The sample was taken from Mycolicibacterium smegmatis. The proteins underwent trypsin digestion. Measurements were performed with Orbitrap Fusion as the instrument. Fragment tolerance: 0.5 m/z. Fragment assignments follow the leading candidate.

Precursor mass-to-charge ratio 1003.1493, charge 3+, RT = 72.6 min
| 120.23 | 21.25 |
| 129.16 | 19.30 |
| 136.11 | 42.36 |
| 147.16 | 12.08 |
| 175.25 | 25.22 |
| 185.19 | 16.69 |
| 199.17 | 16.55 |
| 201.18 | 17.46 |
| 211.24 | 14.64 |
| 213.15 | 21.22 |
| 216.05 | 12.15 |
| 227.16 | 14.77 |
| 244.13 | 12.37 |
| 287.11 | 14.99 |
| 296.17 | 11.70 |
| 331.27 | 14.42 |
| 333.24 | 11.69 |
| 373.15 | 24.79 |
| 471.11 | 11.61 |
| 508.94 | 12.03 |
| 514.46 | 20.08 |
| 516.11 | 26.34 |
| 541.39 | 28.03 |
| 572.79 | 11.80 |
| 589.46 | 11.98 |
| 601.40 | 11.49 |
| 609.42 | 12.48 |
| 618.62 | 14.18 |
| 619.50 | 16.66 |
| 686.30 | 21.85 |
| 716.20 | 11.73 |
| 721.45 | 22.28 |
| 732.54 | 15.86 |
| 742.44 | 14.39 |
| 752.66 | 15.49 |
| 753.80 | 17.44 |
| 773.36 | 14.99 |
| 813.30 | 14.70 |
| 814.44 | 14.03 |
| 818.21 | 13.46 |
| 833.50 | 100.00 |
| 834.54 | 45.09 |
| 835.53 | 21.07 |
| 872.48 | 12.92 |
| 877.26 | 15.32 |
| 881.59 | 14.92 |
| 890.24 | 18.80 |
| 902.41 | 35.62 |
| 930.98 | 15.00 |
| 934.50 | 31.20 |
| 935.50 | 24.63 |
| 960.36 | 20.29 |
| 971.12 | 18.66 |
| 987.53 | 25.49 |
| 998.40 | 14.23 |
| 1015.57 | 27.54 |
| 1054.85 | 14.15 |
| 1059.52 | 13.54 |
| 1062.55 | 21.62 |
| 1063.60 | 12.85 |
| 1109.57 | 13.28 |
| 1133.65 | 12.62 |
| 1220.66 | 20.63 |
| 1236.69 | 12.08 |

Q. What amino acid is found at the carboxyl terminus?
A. Arginine, written R.

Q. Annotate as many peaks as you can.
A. y9 at 833.50, y9 13C at 834.54, immonium Y at 136.11, b8 at 902.41, y10 at 934.50, b5 at 541.39, b9 at 1015.57, y1 at 175.25, b3 at 373.15, b7-H2O at 721.45, y11 at 1062.55, immonium F at 120.23, y13 at 1220.66, a1 at 129.16, b11++ at 618.62, y11 13C at 1063.60, y12 at 1133.65, b2 at 244.13

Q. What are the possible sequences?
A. RSEPAPTYLYGYGGFQSAQTPGYGGGIGR
Match confidence: confident, 99%

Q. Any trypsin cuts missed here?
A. The missed-cleavage count is 1, with no cut after R1.

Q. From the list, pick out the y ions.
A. y1, y9, y10, y11, y12 and y13.

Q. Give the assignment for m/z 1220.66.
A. The ion observed at m/z 1220.66 is y13. It represents the last 13 residues (SAQTPGYGGGIGR), charge 1+.